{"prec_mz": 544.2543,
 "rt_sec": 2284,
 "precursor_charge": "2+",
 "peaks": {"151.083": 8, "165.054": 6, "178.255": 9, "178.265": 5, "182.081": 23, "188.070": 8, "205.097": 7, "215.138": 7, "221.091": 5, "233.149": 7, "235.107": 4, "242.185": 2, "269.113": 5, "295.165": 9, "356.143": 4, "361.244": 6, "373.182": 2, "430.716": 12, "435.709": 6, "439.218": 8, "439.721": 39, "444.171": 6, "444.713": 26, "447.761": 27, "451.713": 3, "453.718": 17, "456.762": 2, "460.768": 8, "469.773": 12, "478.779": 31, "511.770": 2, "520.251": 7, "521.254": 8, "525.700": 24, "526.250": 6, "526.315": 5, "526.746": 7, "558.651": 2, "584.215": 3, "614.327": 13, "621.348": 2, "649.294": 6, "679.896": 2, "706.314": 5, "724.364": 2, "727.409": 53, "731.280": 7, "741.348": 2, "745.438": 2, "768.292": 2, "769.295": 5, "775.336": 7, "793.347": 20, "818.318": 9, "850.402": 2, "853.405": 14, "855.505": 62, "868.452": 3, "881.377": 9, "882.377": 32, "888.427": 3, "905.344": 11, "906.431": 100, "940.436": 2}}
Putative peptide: FSEREGSIY
Probability correct: 0.99
Other candidates: nothing close
PTMs: none; Chemical formula: C48H70N12O17; Error: -3.8 ppm; Matched intensity: 34%; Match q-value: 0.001
Fragment assignments: 182.081: y1, 235.107: b2, 295.165: y2, 373.182: internal SER, 439.218: y4, 444.713: b8-H2O^2, 453.718: b8^2, 520.251: b4, 649.294: b5, 706.314: b6, 724.364: y6, 775.336: b7-H2O, 793.347: b7, 853.405: y7, 888.427: b8-H2O, 906.431: b8, 940.436: y8

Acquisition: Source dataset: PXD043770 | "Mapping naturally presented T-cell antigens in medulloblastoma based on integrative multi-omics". Sample source (organism): Homo sapiens. Sample conditions: material: brain tumor tissue; clinical group: medulloblastoma; extract: HLA class I immunoprecipitation (W6/32). The peptides under study were measured in the absence of a protease digestion step. The fragmentation method was CID, and the measurements were made on Orbitrap Fusion Lumos.